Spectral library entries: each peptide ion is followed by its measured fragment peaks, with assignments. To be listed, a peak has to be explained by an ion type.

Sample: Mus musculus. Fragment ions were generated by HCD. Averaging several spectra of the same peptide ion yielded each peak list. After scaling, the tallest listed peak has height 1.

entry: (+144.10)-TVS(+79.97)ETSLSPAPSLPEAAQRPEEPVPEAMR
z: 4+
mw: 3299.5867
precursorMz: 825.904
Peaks
141.102, 0.08 = int PA-28
145.109, 0.04 = intact tag
157.097, 0.06 = int SP-28
167.082, 0.18 = int SP-18
169.097, 0.09 = int PA
175.119, 0.08 = y1
185.092, 0.17 = int SP
199.108, 0.04 = int PE-28
227.102, 0.05 = int PE
256.129, 0.05 = int SPA
280.166, 0.12 = int LSP-18
298.141, 0.05 = int PEA
298.177, 0.04 = int LSP
345.226, 0.04 = b2
353.181, 0.03 = int SPAP
377.196, 0.07 = y3
414.248, 0.05 = b3-98
543.291, 0.09 = b4-98
586.264, 0.03 = y5-17
602.966, 0.06 = y16(3+)
603.295, 0.14 = y5
644.339, 0.05 = b5-98
702.024, 0.04 = y19(3+)
724.304, 0.05 = b5-18
731.370, 0.05 = b6-98
742.312, 0.03 = b5
755.377, 0.04 = y13(2+)
755.882, 0.04 = y13(2+) isotope
790.896, 0.15 = y14(2+)
799.413, 0.10 = y7
811.334, 0.08 = b6-18
844.460, 0.03 = b7-98
855.417, 0.07 = y15(2+)
903.945, 1.00 = y16(2+)
924.418, 0.10 = b7-18
928.459, 0.03 = y8
931.482, 0.09 = b8-98
960.484, 0.05 = y17(2+)
1004.005, 0.11 = y18(2+)
1011.453, 0.23 = b8-18
1029.458, 0.03 = b8
1044.011, 0.03 = y19-17(2+)
1052.532, 0.44 = y19(2+)
1088.053, 0.04 = y20(2+)
1099.578, 0.06 = b10-98
1136.577, 0.14 = y21(2+)
1154.556, 0.08 = y10
Match probability: 0.90
Could also be: (+144.10)-T(+79.97)VSETSLSPAPSLPEAAQRPEEPVPEAMR, 0.05

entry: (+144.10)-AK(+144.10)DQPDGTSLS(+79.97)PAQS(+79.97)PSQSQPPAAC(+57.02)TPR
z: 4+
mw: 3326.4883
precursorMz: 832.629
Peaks
101.071, 0.07 = Q immonium
145.107, 0.03 = intact tag
169.098, 0.04 = int PA
198.087, 0.04 = int SQ-18
216.098, 0.06 = int SQ
266.150, 0.03 = int PPA
272.171, 0.05 = y2
295.141, 0.05 = int PSQ-18
302.190, 0.08 = b3(2+)
313.151, 0.05 = int PSQ
366.220, 0.04 = b4(2+)
373.220, 0.03 = y3
386.692, 0.17 = y7(2+)
435.220, 0.58 = y8(2+)
472.260, 0.11 = b6(2+)
528.240, 0.04 = int PSQSQ
533.249, 0.05 = y4
551.296, 0.06 = b8(2+)
585.808, 0.05 = b9-18(2+)
594.812, 0.05 = b9(2+)
603.373, 0.17 = b3
604.289, 0.09 = y5
675.324, 0.08 = y6
685.863, 0.21 = b11-98(2+)
731.431, 0.09 = b4
734.388, 0.05 = b12-98(2+)
769.906, 0.12 = b13-98(2+)
772.378, 0.30 = y7
818.896, 0.04 = b13(2+)
852.407, 0.04 = y8-17
869.432, 1.00 = y8
917.439, 0.05 = b15-98(2+)
943.510, 0.09 = b6
997.490, 0.06 = y9
1084.524, 0.10 = y10
1301.698, 0.03 = b10
1370.721, 0.06 = b11-98
Match probability: 0.85
Could also be: (+144.10)-AK(+144.10)DQPDGTS(+79.97)LSPAQS(+79.97)PSQSQPPAAC(+57.02)TPR, 0.05; (+144.10)-AK(+144.10)DQPDGTSLS(+79.97)PAQSPS(+79.97)QSQPPAAC(+57.02)TPR, 0.05

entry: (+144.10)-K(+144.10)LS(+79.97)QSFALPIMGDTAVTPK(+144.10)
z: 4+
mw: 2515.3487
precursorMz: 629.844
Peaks
104.053, 0.17 = M immonium
120.081, 0.13 = F immonium
145.109, 0.11 = intact tag
183.150, 0.21 = int LP-28
194.638, 0.08 = y2(2+)
199.071, 0.06 = int DT-18
201.124, 0.04 = int VT
211.144, 0.15 = int LP
217.082, 0.05 = int DT
256.093, 0.11 = int GDT-18
274.102, 0.04 = int GDT
291.215, 0.41 = y1
304.096, 0.07 = int MGD
342.184, 0.04 = int PIM
364.239, 0.05 = b4-98(2+)
388.268, 1.00 = y2
447.738, 0.04 = b5-18(2+)
471.306, 0.06 = y3-18
472.285, 0.06 = y3-17
481.289, 0.05 = b6-98(2+)
489.316, 0.27 = y3
514.233, 0.07 = int PIMGD
516.809, 0.29 = b7-98(2+)
521.273, 0.14 = b6-18(2+)
530.280, 0.03 = b6(2+)
556.792, 0.04 = b7-18(2+)
565.797, 0.54 = b7(2+)
573.351, 0.18 = b8-98(2+)
588.386, 0.15 = y4
621.882, 0.07 = b9-98(2+)
622.337, 0.39 = b8(2+)
659.421, 0.07 = y5
670.864, 0.10 = b9(2+)
678.418, 0.06 = b10-98(2+)
727.401, 0.08 = b10(2+)
1032.607, 0.06 = b7-98
1130.587, 0.05 = b7
1145.697, 0.11 = b8-98
1243.673, 0.09 = b8
Match probability: 0.85
Could also be: (+144.10)-K(+144.10)LSQS(+79.97)FALPIMGDTAVTPK(+144.10), 0.15

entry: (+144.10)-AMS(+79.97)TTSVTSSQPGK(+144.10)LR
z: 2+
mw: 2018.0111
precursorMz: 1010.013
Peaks
145.109, 0.09 = intact tag
175.119, 0.07 = y1
188.152, 0.07 = a1
216.147, 0.12 = b1
288.203, 0.03 = y2
319.194, 0.02 = a2
347.187, 0.07 = b2
416.209, 0.12 = b3-98
517.254, 0.04 = b4-98
618.305, 0.03 = b5-98
697.452, 0.03 = y5-17
705.336, 0.04 = b6-98
714.475, 0.20 = y5
804.404, 0.05 = b7-98
805.420, 0.02 = b7-98 isotope
842.537, 0.03 = y6
884.374, 0.02 = b7-18
905.456, 0.02 = b8-98
929.566, 0.05 = y7
961.025, 1.00 = p-98(2+)
992.491, 0.02 = b9-98
1016.595, 0.08 = y8
1117.644, 0.16 = y9
1207.577, 0.03 = b11-98
1216.718, 0.05 = y10
1303.750, 0.07 = y11
1404.789, 0.06 = y12
1505.847, 0.03 = y13
1574.866, 0.06 = y14-98
1705.911, 0.04 = y15-98
1706.907, 0.04 = y15-98 isotope
Match probability: 0.98